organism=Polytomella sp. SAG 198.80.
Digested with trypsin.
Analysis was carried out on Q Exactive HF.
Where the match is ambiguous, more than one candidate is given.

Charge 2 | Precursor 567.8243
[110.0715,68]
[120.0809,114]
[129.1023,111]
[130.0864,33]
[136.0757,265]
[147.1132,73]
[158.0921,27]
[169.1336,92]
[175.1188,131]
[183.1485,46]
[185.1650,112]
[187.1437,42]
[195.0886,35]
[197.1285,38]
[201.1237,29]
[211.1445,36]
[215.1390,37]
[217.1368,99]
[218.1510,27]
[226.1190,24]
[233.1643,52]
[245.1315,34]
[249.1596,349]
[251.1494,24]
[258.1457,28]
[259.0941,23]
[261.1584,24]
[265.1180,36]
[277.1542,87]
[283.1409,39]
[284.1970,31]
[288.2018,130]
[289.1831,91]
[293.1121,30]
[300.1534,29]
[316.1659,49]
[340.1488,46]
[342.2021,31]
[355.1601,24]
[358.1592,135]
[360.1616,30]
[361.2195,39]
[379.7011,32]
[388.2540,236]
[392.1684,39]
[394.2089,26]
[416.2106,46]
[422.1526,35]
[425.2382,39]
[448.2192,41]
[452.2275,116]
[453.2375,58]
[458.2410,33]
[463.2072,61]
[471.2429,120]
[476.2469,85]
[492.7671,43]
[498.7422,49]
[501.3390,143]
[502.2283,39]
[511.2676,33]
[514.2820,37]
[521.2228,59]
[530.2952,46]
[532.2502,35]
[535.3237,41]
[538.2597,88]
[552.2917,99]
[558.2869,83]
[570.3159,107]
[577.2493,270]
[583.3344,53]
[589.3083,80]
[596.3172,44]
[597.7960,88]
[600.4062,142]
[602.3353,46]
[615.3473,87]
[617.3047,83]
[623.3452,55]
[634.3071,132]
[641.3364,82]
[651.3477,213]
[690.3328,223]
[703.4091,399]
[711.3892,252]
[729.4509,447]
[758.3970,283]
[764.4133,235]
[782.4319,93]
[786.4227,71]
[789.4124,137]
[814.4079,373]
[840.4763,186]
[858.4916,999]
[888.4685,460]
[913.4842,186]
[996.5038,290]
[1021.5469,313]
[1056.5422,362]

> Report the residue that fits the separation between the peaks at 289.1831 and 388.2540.
Subtraction gives 99.0709, which matches the residue mass of valine (V) (99.0684).

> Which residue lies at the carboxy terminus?
K (lysine).

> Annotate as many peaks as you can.
129.10 [y1-H2O], 130.09 [y1-NH3], 136.08 [immonium Y], 147.11 [y1], 201.12 [y2-NH3], 218.15 [y2], 249.16 [a2], 277.15 [b2], 284.20 [int(LVA)], 289.18 [y3], 340.15 [int(EEV-H2O)], 342.20 [int(EVL)], 358.16 [int(EEV)], 388.25 [y4], 422.15 [int(YEE)], 471.24 [int(EEVL)], 501.34 [y5], 521.22 [int(YEEV)], 600.41 [y6], 634.31 [b5], 729.45 [y7], 840.48 [y8-H2O], 858.49 [y8], 1021.55 [y9]

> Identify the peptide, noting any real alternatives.
1) LYEEVLVAAK (99%)

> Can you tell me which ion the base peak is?
m/z 858.4916 is due to y8, that is, the last 8 residues (EEVLVAAK), charge 1+.